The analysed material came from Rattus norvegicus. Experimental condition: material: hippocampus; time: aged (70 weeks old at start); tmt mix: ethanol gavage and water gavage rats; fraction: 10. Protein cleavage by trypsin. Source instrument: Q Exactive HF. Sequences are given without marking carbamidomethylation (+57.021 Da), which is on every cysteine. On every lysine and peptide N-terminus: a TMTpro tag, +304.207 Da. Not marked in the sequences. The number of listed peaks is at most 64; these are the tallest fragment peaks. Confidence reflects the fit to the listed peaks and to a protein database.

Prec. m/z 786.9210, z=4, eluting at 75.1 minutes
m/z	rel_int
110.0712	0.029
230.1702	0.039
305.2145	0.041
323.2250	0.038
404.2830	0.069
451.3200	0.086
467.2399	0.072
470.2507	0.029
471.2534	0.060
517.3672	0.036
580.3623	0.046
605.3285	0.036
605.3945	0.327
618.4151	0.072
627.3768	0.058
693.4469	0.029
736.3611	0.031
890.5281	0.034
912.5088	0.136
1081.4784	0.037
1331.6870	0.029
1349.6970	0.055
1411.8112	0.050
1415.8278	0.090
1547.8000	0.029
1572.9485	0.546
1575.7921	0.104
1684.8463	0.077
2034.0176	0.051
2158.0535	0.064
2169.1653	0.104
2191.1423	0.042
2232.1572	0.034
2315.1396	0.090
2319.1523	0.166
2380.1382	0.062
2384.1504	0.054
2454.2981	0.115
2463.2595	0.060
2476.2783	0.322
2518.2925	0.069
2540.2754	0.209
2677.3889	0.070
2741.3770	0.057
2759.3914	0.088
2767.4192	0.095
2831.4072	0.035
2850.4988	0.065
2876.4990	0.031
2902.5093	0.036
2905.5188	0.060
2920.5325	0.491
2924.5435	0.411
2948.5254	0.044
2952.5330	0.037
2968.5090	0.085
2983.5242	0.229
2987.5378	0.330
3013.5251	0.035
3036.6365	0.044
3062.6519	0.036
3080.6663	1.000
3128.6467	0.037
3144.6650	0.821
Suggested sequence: VLTPTQVM(+15.99)NRPSSISWDGLDPGK and a sodium ion in place of a proton (+21.982 Da), position not fixed by the fragments
Conf.: very low, 35%
Not ruled out: -
Neutral mass: 3143.655 Da
Peak identities: [(451.3200, "y1"), (605.3945, "y3"), (890.5281, "y6"), (1684.8463, "y13"), (2741.3770, "y22"), (404.2830, "b1"), (517.3672, "b2"), (618.4151, "b3"), (2540.2754, "b20"), (2463.2595, "y20-CH4SO"), (2677.3889, "y22-CH4SO"), (2191.1423, "b17-CH4SO"), (2476.2783, "b20-CH4SO"), (3144.6650, "parent"), (305.2145, "tag ion")]